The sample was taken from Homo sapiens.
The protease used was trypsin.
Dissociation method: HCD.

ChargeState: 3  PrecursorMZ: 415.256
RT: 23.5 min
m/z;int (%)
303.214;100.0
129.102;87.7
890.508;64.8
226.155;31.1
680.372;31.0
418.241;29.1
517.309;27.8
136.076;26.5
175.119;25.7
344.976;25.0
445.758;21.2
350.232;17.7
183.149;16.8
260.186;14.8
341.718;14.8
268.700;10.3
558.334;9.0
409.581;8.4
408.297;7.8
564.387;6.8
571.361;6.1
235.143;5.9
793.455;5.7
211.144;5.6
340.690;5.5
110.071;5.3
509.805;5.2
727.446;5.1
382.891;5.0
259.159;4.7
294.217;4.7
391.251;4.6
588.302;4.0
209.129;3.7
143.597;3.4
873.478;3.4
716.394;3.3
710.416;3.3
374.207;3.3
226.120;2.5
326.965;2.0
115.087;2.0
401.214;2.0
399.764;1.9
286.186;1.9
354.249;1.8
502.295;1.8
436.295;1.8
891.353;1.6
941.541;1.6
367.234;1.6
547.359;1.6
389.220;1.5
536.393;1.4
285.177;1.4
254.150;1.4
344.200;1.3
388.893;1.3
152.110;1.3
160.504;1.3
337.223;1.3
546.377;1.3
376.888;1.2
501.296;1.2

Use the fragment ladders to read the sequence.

With a charge of 3+, the precursor at m/z 415.256 amounts to 1242.746 Da as a neutral molecule.

y series, read from the C-terminus, beginning at water plus a proton (19.018):
y1 175.119: +156.101 = R
y2 303.214: +128.095 = K
y3 418.241: +115.027 = D
y4 517.309: +99.068 = V
y5 680.372: +163.063 = Y
y6 793.455: +113.083 = L/I
y7 890.508: +97.053 = P
Between the last y ion and the whole peptide (MH+): 353.25 = unidentified residues

b series (read from the N-terminus; start 1.007, a proton):
b2 226.155: +225.148 = a gap that could be K + P
b3 354.249: +128.094 = K
b5 564.387: +210.138 = a gap that could be L/I + P
b6 727.446: +163.059 = Y
b8 941.541: +214.095 = a gap that could be D + V
(MH+ - H2O) less the final b ion: 284.20 = a gap that could be K + R

That gives (225.148 Da)KPLYVDKR; these steps do not settle the rest. Leu and Ile weigh the same, so both are written L.

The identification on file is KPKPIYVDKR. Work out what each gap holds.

The gap of 225.148 is KP, calculated 225.148.
The peptide's calculated mass is 1242.745 Da.

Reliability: confident, 99%
Ion assignments: y1 = 175.12; y2 = 303.21; y2 2+ = 152.11; y3 = 418.24; y4 = 517.31; y4 2+ = 259.16; y5 = 680.37; y5 2+ = 340.69; y6 = 793.46; y7 = 890.51; y7 2+ = 445.76; y8 2+ = 509.81; y9 2+ = 558.33; b2 = 226.16; b3 = 354.25; b5 = 564.39; b6 = 727.45; b8 = 941.54; y2-NH3 = 286.19; y2-NH3 2+ = 143.60; y3-NH3 = 401.21; y7-NH3 = 873.48; y8-NH3 2+ = 501.30; b2-NH3 = 209.13; b3-NH3 = 337.22; b5-H2O = 546.38; b5-NH3 = 547.36; b6-NH3 = 710.42; a5 = 536.39; parent-NH3 3+ = 409.58; PI-CO internal = 183.15; PI internal = 211.14; PIY internal = 374.21; PKPI internal = 436.30; PIYVD internal = 588.30; PIYVDK internal = 716.39; Y immonium = 136.08